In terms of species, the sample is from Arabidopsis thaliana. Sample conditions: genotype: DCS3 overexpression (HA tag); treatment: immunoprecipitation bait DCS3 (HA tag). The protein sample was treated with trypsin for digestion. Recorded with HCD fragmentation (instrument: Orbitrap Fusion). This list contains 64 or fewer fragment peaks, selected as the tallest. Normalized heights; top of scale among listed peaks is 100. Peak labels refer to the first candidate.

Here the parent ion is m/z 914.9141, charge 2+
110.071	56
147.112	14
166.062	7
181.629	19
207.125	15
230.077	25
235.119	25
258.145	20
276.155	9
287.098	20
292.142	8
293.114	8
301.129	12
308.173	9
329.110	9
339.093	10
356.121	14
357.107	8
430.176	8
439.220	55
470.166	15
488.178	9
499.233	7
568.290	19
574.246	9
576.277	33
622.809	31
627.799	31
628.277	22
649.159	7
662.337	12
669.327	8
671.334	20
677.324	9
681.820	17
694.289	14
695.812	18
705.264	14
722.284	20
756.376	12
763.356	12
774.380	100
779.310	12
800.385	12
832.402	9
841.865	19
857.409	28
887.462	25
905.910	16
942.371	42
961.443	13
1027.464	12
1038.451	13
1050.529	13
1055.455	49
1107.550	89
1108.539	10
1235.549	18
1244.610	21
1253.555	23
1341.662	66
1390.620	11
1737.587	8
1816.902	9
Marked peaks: imm(H) = 110.071, y1 = 147.112, PH-CO internal = 207.125, b2 = 230.077, PH internal = 235.119, y2-H2O = 258.145, y2 = 276.155, b3 = 287.098, PHG internal = 292.142, YE internal = 293.114, HY internal = 301.129, b4-H2O = 356.121, b4-NH3 = 357.107, HYE internal = 430.176, y3 = 439.220, b5-H2O = 470.166, b5 = 488.178, PTHY internal = 499.233, PHGYL internal = 568.290, y4 = 576.277, y10++ = 622.809, PTHYE internal = 628.277, y11-H2O++ = 662.337, y11++ = 671.334, y5 = 677.324, a7 = 694.289, b13++ = 695.812, b7-NH3 = 705.264, b7 = 722.284, y6-H2O = 756.376, y13-NH3++ = 763.356, y6 = 774.380, b8 = 779.310, y14++ = 800.385, b15++ = 841.865, y15++ = 857.409, y7 = 887.462, p-H2O++ = 905.910, b9 = 942.371, a10 = 1027.464, y8 = 1050.529, b10 = 1055.455, y9 = 1107.550, b12-H2O = 1235.549, y10 = 1244.610, b12 = 1253.555, y11 = 1341.662, b13 = 1390.620
Proposed sequence: DNGSNPHGYLPTHYEK [99%]
Calculated monoisotopic mass: 1827.8176 Da
Mass error: -2.2 ppm
Share of listed intensity explained: 86%
Bond coverage: 14 of 15